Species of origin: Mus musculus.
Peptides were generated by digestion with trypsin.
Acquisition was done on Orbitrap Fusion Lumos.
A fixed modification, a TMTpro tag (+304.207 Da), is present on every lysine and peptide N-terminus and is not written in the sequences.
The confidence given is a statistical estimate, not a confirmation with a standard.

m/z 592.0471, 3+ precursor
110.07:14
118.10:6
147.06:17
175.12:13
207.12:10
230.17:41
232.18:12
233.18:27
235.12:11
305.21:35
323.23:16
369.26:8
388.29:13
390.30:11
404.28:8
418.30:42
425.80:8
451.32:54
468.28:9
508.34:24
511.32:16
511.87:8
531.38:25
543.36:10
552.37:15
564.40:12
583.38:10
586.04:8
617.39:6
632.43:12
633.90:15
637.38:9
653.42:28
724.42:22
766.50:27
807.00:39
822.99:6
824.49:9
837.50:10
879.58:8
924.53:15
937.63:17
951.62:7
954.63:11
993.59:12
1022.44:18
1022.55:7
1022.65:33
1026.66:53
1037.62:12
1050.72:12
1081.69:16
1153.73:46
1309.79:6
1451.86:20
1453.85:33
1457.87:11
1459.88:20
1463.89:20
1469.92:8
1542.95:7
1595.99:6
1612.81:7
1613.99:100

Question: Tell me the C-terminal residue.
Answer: Lysine (K).

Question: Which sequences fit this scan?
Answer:
1) KLSLSEGK (prob. 99%)

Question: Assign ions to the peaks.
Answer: 305.21 = cleaved tag, 369.26 = b1++, 425.80 = b2++, 451.32 = y1, 508.34 = y2, 586.04 = p-H2O+++, 633.90 = b6++, 637.38 = y3, 724.42 = y4, 837.50 = y5, 924.53 = y6, 937.63 = b3, 1037.62 = y7, 1050.72 = b4

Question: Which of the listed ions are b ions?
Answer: b1, b2, b3, b4 and b6.

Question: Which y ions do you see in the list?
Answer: y1, y2, y3, y4, y5, y6 and y7.